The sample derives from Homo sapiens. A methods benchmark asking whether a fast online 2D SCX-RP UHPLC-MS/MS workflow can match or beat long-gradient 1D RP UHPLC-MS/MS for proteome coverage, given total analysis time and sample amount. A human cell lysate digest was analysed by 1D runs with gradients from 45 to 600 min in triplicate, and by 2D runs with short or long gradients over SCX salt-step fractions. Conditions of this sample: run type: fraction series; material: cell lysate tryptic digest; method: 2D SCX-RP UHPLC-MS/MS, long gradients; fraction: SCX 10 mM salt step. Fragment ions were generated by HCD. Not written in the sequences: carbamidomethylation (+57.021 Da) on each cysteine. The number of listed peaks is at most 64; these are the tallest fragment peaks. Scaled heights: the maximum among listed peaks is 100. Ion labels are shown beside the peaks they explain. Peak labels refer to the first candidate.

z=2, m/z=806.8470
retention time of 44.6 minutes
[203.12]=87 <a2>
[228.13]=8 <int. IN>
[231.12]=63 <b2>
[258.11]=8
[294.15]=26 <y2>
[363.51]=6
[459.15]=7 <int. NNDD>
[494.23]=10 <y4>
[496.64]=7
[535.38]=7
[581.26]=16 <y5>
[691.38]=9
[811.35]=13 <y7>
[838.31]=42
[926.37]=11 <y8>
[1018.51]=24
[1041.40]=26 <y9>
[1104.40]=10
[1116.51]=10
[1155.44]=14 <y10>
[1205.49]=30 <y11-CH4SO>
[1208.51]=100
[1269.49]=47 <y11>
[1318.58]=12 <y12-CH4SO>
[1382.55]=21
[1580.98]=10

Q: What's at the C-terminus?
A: Lysine, i.e. K.

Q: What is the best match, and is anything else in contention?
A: MVINNDDTESAEM[Oxidation]K
Assignment confidence: 0.99